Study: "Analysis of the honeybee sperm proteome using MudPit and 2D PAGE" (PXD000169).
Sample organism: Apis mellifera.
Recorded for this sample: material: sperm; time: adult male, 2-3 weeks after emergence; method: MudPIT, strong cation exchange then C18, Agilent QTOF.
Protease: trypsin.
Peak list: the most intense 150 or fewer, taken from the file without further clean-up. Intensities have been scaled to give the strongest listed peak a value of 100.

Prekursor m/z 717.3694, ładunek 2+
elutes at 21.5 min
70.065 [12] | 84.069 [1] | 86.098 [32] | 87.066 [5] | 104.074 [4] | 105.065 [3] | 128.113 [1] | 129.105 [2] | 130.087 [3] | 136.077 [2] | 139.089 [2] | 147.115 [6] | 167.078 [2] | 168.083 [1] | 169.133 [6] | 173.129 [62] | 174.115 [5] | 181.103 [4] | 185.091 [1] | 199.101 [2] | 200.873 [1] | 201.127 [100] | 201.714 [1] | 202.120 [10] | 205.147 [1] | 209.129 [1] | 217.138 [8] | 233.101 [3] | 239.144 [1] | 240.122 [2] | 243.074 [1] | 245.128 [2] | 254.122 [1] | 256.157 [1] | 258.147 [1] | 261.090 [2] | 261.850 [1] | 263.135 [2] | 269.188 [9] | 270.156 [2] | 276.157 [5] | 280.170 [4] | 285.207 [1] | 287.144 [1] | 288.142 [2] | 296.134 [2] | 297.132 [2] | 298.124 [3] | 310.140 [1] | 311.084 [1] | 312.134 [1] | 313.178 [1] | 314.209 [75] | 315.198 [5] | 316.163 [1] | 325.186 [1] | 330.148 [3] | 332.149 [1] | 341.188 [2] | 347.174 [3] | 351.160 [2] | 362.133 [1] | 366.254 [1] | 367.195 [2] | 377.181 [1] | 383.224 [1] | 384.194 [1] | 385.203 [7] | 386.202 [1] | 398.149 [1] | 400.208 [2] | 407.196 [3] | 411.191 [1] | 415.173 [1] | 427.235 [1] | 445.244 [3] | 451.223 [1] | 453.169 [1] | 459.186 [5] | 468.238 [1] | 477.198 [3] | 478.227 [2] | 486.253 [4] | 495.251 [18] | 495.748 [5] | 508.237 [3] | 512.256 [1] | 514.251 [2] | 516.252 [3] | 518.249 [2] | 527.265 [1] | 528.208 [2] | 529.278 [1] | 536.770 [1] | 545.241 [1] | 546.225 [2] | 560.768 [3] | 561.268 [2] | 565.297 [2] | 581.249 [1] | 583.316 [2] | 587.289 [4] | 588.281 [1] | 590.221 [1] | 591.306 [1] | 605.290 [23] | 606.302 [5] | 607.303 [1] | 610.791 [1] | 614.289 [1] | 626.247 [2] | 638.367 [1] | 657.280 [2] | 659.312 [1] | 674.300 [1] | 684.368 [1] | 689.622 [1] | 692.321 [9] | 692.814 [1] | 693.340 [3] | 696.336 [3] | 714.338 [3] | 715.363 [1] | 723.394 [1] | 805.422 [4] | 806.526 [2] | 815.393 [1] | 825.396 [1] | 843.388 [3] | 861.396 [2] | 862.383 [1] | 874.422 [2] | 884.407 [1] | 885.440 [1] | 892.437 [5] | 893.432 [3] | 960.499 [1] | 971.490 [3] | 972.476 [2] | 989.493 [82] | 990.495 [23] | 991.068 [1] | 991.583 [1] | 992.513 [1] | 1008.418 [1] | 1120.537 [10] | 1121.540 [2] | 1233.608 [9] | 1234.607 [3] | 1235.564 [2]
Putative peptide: SILMPSLSPTMEK
Reliability: very strong, 99%
Modified residues: none | Chemical formula: C62H108N14O20S2 | Calculated mass: 1432.7306 Da | Precursor error: -4.4 ppm | Matched intensity: 75% | Bond coverage: 11 of 12 | Taxon: Apis mellifera | Neutral mass: 1432.724 Da
Matched peaks:
imm P: 70.065
imm L/I: 86.098
y1-NH3: 130.087
y1: 147.115
int PS-H2O: 167.078
a2: 173.129
int PS: 185.091
b2: 201.127
int LM-CO: 217.138
int ME-H2O: 243.074
int LM: 245.128
y2-H2O: 258.147
int ME: 261.090
y2: 276.157
int PTM-H2O: 312.134
b3: 314.209
int PTM: 330.148
int TME: 362.133
int PSLS: 385.203
int PSLS+i: 386.202
y3: 407.196
b4-H2O: 427.235
b4: 445.244
int PTME: 459.186
y9-H2O²⁺: 486.253
y9²⁺: 495.251
y9²⁺+i: 495.748
y4: 508.237
y10²⁺: 560.768
y10²⁺+i: 561.268
y5-H2O: 587.289
y5-NH3: 588.281
y5: 605.290
y5+i: 606.302
y5+2i: 607.303
y6-H2O: 674.300
y6: 692.321
y7: 805.422
y8-H2O: 874.422
y8: 892.437
y8+i: 893.432
y9-H2O: 971.490
y9-NH3: 972.476
y9: 989.493
y9+i: 990.495
y10: 1120.537
y10+i: 1121.540
y11: 1233.608
y11+i: 1234.607